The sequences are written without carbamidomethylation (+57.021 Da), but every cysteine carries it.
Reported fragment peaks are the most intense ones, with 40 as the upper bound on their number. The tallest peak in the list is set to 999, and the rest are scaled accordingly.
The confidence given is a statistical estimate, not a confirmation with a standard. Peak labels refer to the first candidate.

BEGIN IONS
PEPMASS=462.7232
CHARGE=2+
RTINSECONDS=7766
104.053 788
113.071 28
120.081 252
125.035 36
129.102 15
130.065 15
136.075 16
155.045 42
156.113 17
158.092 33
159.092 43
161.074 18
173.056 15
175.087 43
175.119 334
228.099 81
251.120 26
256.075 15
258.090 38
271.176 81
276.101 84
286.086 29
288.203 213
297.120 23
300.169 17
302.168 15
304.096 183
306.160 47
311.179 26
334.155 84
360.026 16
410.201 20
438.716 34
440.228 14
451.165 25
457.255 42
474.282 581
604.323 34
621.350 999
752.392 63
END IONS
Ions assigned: M immonium 104.053, F immonium 120.081, b2-H2O 155.045, y1-NH3 158.092, W immonium 159.092, b2 173.056, y1 175.119, y2-NH3 271.176, a3 276.101, b3-H2O 286.086, y2 288.203, internal WL 300.169, b3 304.096, internal FW-CO 306.160, y4²⁺ 311.179, internal FW 334.155, b4 451.165, y3-NH3 457.255, y3 474.282, y4-NH3 604.323, y4 621.350, y5 752.392
Proposed peptide: [Formyl]-SGMFWLR
Reliability: 0.85
Other possibilities: something unlisted (0.15)
Modified residues: formylation on the N-terminus
Mass error: -0.6 ppm
Share of listed intensity explained: 89%
Backbone bonds with an ion: 5 of 6
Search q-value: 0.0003
Protein match: Cytochrome b-c1 complex subunit 1, mitochondrial (Uqcrc1, Q9CZ13)
Protein positions: 473-479
Observed mass: 923.432 Da
Order not fixed by the main ion series: S1-G2

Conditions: Sampled organism(s): Mus musculus. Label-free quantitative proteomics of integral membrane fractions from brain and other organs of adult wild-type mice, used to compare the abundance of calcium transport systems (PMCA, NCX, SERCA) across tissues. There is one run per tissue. The sample: genotype: wild type; material: heart; extract: integral membrane fraction (carbonate-extracted); time: adult. Proteins were subjected to digestion with trypsin.